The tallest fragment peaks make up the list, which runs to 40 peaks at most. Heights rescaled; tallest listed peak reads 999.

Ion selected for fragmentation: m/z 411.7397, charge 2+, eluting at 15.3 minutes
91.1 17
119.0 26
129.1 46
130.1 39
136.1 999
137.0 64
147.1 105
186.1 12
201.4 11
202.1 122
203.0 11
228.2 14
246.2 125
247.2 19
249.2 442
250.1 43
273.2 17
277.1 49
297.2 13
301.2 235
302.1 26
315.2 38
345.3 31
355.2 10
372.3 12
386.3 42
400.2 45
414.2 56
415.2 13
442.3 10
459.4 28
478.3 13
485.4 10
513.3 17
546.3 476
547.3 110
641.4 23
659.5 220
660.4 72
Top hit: YLSNVVK - 99%
Mods: none | Precursor error: +0.2 ppm | Share of listed intensity explained: 47% | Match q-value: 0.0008 | Taxon: Ruminiclostridium cellulolyticum | Neutral mass: 821.465 Da | Stretches of unproven order: none
Marked peaks:
91.1 17 ?
119.0 26 ?
129.1 46 y(1)-H2O
130.1 39 ?
136.1 999 ?
137.0 64 ?
147.1 105 y(1)
186.1 12 ?
201.4 11 ?
202.1 122 ?
203.0 11 ?
228.2 14 ?
246.2 125 y(2)
247.2 19 ?
249.2 442 a(2)
250.1 43 ?
273.2 17 ?
277.1 49 b(2)
297.2 13 ?
301.2 235 ?
302.1 26 ?
315.2 38 ?
345.3 31 y(3)
355.2 10 ?
372.3 12 ?
386.3 42 ?
400.2 45 ?
414.2 56 ?
415.2 13 ?
442.3 10 ?
459.4 28 y(4)
478.3 13 ?
485.4 10 ?
513.3 17 ?
546.3 476 y(5)
547.3 110 y(5) isotope
641.4 23 y(6)-H2O
659.5 220 y(6)
660.4 72 y(6) isotope

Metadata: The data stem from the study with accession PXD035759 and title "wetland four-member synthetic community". Cell pellets lysed in SDS/DTT buffer at 60 °C, TCA/acetone precipitation, filter-aided sample preparation with Trypsin/LysC digestion; 2D-LC-MS/MS, label-free, on an Orbitrap instrument. Conditions of this sample: organism: Ruminiclostridium cellulolyticum + Desulfovibrio vulgaris + Methanospirillum hungatei + Methanosaeta concilii; strain: H10 + Hildenborough + JF-1 + GP6; material: cells (quad-culture cell pellet); medium: modified VM medium with 10 g/L cellulose. The proteins were cleaved with trypsin. Instrument = LTQ Orbitrap Elite; fragmentation = HCD. Fragments were measured at unit resolution, so match them within 0.5 m/z.